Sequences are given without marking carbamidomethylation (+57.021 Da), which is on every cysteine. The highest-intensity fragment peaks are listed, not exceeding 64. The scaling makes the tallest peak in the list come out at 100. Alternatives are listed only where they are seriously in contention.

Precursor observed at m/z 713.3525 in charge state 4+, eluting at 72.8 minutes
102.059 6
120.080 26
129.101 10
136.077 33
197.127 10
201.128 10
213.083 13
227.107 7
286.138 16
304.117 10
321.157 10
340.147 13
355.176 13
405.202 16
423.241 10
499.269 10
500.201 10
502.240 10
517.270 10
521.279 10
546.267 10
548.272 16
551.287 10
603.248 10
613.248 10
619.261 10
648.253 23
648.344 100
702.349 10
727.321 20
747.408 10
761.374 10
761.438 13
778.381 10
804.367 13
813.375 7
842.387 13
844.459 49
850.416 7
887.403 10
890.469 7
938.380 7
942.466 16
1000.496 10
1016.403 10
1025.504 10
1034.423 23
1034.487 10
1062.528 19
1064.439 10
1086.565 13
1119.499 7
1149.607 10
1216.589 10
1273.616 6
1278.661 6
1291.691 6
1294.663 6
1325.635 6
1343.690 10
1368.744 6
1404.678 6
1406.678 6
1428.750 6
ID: SSEMNVLVPNKDGEYTEIPVPEQFK
P(correct): 0.90
Mods: none | Formula: C126H196N30O43S | Backbone bonds with an ion: 5 of 24 | Residues whose order the peaks leave open: S1-E3, M4-I18, E22-K25
Peak identities: 120.080 F immonium | 136.077 Y immonium | 304.117 b3 | 551.287 y4 | 648.344 y5 | 747.408 y6 | 844.459 y7

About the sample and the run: Species: Cyprinus carpio. Conditions of this sample: material: skin mucus; treatment: Ichthyophthirius multifiliis exposure by cohabitation; time: 1 day post-exposure; group: exposed 1 day. The digest was prepared with trypsin. Measured on TripleTOF 5600.